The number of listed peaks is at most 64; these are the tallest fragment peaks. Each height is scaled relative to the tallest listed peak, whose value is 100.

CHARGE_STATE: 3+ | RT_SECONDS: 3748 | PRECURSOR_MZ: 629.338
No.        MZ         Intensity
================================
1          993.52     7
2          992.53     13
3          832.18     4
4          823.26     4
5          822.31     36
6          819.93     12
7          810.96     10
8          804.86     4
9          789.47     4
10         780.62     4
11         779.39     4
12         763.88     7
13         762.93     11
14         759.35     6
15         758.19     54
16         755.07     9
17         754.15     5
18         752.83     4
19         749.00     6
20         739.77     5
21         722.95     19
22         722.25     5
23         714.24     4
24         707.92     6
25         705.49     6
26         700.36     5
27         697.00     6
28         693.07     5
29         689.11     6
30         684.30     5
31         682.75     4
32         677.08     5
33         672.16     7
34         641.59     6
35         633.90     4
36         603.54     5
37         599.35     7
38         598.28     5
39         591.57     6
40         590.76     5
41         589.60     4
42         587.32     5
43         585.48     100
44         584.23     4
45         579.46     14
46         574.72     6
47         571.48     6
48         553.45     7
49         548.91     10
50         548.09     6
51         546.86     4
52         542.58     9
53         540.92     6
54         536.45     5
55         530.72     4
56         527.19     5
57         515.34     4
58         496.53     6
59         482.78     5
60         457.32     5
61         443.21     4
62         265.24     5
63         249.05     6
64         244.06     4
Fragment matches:
b2: 244.06
y2: 249.05
b4: 443.21
y8 2+: 457.32
y5: 587.32
y14 2+: 758.19
b14 2+: 762.93
b15 2+: 819.93
y15 2+: 822.31
Candidate: DQKATNLSDRLGPKITE (almost certain)
Mods: none | Intensity explained: 24% | Bond coverage: 7 of 16 | Measured neutral mass: 1884.992 Da

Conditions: The specimen is from Schizosaccharomyces pombe OY26. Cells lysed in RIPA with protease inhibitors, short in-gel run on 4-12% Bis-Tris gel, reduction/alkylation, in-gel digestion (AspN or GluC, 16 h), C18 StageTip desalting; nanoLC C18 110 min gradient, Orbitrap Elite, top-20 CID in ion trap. Conditions of this sample: strain: oy26; material: whole cell lysate; extract: in-gel digest with GluC. Protein cleavage by Glu-C. Run on LTQ Orbitrap Elite, fragmented with CID. Fragment masses are of low resolution, good to about 0.5 m/z.